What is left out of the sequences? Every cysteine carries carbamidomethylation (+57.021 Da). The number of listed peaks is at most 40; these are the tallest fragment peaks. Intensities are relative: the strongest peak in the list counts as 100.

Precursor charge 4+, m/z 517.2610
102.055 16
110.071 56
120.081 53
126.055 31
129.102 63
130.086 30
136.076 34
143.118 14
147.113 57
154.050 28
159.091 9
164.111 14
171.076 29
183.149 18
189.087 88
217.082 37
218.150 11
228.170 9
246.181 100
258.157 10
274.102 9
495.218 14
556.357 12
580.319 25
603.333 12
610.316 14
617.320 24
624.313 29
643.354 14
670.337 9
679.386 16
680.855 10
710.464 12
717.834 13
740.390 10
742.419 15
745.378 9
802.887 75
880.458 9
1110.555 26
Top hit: SEGLYRVSGFTEHIEDVK
Match probability: 90%
Elemental formula: C91H140N24O31
Error: +1.6 ppm
Cleavages seen: 6 of 17
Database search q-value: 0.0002
Source protein: Beta-chimaerin (CHN2, P52757)
Protein positions: 308-325
Taxon: Homo sapiens
Precursor neutral mass: 2065.015 Da
What each peak is:
102.055 16 imm E
110.071 56 imm H
120.081 53 imm F
126.055 31 unknown
129.102 63 y1-H2O
130.086 30 y1-NH3
136.076 34 imm Y
143.118 14 unknown
147.113 57 y1
154.050 28 unknown
159.091 9 unknown
164.111 14 unknown
171.076 29 unknown
183.149 18 unknown
189.087 88 a2
217.082 37 b2
218.150 11 unknown
228.170 9 y2-H2O
246.181 100 y2
258.157 10 unknown
274.102 9 b3
495.218 14 int(HIED)
556.357 12 unknown
580.319 25 unknown
603.333 12 y5
610.316 14 unknown
617.320 24 y16+++
624.313 29 unknown
643.354 14 unknown
670.337 9 unknown
679.386 16 unknown
680.855 10 unknown
710.464 12 unknown
717.834 13 unknown
740.390 10 y6
742.419 15 unknown
745.378 9 unknown
802.887 75 unknown
880.458 9 unknown
1110.555 26 unknown

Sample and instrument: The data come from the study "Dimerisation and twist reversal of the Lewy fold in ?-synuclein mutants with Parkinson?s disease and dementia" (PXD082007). Sample: Homo sapiens. Proteins were subjected to digestion with trypsin. Spectra were acquired by HCD fragmentation.